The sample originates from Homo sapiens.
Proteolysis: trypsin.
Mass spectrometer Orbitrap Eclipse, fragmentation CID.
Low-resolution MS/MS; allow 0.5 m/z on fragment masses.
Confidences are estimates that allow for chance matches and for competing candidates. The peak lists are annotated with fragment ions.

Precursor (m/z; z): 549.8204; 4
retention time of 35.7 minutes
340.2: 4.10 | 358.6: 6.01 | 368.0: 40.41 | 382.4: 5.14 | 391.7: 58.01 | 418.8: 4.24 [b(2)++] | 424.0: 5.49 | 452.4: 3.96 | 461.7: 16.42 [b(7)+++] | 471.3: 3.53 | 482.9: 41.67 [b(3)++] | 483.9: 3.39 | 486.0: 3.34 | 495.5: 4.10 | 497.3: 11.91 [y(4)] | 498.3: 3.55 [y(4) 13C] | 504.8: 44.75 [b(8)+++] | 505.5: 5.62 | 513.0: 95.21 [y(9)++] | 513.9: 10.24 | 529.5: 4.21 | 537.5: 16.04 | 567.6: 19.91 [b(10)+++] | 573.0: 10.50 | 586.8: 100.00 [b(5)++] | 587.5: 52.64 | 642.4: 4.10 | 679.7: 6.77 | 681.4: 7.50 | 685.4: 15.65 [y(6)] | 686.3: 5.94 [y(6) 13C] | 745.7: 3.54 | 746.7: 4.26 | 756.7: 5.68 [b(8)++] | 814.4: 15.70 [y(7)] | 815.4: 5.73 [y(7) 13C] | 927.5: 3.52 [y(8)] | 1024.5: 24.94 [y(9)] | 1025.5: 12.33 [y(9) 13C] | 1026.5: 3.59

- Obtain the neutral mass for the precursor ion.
  M = (m/z − 1.00728) × 4 = 2195.252 Da.

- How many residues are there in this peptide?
  14 amino acid residues.

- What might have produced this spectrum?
  (+304.21)-K(+304.21)VQHAPLEMGPQPR - 0.99

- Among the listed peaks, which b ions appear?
  b2, b3, b5, b7, b8 and b10.

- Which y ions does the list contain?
  y4, y6, y7, y8 and y9.

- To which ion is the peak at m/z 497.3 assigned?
  m/z 497.3, ion y(4), the last 4 residues (PQPR), charge 1+.